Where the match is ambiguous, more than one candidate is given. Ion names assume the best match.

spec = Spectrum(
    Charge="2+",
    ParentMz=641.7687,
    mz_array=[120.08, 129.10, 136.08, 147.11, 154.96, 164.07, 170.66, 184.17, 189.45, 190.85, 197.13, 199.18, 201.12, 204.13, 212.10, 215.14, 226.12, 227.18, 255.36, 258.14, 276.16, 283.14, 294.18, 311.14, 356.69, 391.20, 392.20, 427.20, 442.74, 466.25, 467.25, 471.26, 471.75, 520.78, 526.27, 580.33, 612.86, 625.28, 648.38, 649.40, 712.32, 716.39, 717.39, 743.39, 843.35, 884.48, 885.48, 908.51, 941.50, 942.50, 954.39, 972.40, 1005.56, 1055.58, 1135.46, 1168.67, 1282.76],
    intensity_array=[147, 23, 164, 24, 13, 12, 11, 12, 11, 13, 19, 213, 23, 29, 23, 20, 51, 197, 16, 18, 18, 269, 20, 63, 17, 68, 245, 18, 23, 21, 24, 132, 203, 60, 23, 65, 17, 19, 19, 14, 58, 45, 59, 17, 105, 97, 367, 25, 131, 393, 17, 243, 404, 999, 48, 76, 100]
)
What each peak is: y1 +K = 147.11, y2 +E = 276.16, y5 +SFD = 625.28, y6 +S = 712.32, y7 +M = 843.35, y8 +E = 972.40, y9 +Y = 1135.46, b2 +FY = 311.14, y1-H2O = 129.10, y2-H2O = 258.14, y8-H2O = 954.39, a2 = 283.14, imm F = 120.08, imm Y = 136.08
Candidates, best first:
  FYEMSSFDEK (99%)
Molecular formula: C58H79N11O20S; Calculated mass: 1281.5224 Da; Share of listed intensity explained: 22%; Bonds covered: 7 of 9; Neutral mass: 1281.523 Da; Order not fixed by the main ion series: S6-D8

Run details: Species in the dataset: Spodoptera frugiperda and Trichoplusia ni. Experimental condition: strain: High Five; material: cells; extract: tryptic peptides, high pH reversed-phase prefractionated; method: MaxQuant Andromeda peak list, HCD FTMS. The protein sample was treated with trypsin for digestion. Where isotope peaks gave a fragment's charge, it was converted to its singly charged m/z.